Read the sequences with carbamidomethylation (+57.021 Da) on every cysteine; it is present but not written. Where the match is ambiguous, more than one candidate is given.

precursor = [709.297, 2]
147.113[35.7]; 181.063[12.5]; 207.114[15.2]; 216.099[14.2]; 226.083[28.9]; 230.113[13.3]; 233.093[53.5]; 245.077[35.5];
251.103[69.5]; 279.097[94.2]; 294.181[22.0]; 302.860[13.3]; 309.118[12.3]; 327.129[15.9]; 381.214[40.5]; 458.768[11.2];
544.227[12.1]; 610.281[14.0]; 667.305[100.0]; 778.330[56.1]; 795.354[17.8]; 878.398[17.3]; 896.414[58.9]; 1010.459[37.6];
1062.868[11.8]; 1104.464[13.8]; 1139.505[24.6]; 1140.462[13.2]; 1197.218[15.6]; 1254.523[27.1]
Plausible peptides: {"YDENTQGNDSFK": "99%"}
Modifications: none
Chemical formula: C59H84N16O25
Monoisotopic mass: 1416.5794 Da
Matched intensity: 75%
Cleavages seen: 10 of 11
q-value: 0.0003
Neutral mass: 1416.579 Da
Order not shown by the fragments: N8-D9
Labelled peaks: y6 = 667.305, b2 = 279.097, a2 = 251.103, y8 = 896.414, y7-17 = 778.330, y3 = 381.214, y9 = 1010.459, y1 = 147.113, int DE = 245.077, y11 = 1254.523, y10 = 1139.505, y2 = 294.181, y7 = 795.354, y8-18 = 878.398, int NT = 216.099, y5 = 610.281, int TQ = 230.113

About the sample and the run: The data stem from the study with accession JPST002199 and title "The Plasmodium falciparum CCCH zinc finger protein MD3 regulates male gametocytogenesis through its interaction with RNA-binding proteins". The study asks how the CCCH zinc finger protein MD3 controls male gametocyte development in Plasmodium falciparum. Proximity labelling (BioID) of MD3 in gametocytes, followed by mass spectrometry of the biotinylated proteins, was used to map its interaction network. Proteolysis was carried out with trypsin. Fragmentation was done with HCD.